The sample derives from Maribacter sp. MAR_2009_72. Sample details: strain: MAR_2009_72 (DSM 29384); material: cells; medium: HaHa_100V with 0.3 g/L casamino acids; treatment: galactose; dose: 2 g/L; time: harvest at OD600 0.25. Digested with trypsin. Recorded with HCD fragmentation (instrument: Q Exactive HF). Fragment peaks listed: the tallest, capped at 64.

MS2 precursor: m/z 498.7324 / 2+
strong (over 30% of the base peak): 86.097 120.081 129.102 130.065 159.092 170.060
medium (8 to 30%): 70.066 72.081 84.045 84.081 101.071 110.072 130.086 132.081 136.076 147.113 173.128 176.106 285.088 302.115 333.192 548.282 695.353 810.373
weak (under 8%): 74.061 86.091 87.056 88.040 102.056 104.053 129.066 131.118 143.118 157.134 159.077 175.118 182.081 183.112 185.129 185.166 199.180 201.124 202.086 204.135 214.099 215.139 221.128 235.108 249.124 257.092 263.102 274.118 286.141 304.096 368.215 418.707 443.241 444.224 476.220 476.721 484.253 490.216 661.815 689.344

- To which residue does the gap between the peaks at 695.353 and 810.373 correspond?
  That is a gap of 115.020, so it matches aspartate (D) (residue mass 115.027).

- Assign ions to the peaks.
  147.113 [y1 +K] | 333.192 [y2 +W] | 548.282 [y4 +SQ] | 695.353 [y5 +F] | 810.373 [y6 +D] | 302.115 [b2 +WD] | 129.102 [y1-H2O] | 130.086 [y1-NH3] | 443.241 [y3-H2O] | 444.224 [y3-NH3] | 274.118 [a2] | 490.216 [p-NH3(2+)] | 84.045 [immonium Q-NH3] | 84.081 [immonium K-NH3] | 88.040 [immonium D] | 101.071 [immonium Q] | 120.081 [immonium F] | 159.092 [immonium W]

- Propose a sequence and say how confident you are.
  WDFSQWK, probability 0.99

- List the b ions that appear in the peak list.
  b2.

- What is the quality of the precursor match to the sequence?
  By calculation the m/z is 498.7323, which means an error of +0.1 ppm.

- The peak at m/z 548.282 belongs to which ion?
  m/z 548.282 represents y4, namely the last 4 residues (SQWK), charge 1+.